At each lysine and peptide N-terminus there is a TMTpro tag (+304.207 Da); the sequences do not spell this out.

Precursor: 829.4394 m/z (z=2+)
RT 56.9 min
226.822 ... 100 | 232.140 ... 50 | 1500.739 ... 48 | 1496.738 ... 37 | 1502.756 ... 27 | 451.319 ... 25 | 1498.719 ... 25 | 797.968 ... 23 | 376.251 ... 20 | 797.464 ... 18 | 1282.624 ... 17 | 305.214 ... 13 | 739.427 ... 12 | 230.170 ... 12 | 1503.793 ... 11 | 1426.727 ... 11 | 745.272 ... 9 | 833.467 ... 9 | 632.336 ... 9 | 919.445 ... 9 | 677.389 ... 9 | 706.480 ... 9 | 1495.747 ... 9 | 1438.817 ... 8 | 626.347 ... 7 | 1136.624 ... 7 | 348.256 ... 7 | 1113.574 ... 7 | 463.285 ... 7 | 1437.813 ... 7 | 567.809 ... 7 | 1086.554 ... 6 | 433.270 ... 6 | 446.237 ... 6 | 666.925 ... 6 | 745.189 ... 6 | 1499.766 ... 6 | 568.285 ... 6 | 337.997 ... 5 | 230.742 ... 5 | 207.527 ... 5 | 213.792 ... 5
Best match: ASYLGTESVVDGR (confidence 99%)
Modifications: only the fixed ones; Monoisotopic mass: 1656.8644 Da; Precursor mass error: -0.1 ppm; Intensity explained: 28%; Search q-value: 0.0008; Organism: Bdellovibrio bacteriovorus
What each peak is: y(2) = 232.14 | intact tag = 305.21 | a(1) = 348.26 | b(1) = 376.25 | y(4) = 446.24 | b(2) = 463.29 | b(3) = 626.35 | y(6) = 632.34 | b(4) = 739.43 | y(9) = 919.45 | b(8) = 1113.57 | y(12) = 1282.62 | b(11) = 1426.73

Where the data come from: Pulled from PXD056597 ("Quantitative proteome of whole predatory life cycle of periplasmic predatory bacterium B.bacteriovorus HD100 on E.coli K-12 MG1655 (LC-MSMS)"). This sample is of Bdellovibrio bacteriovorus HD100 origin. The sample: strain: HD100 and K-12 MG1655; material: cell pellet; genotype: wild type; medium: Ca/HEPES buffer. The enzyme used for digestion was trypsin. Recorded on Orbitrap Fusion Lumos.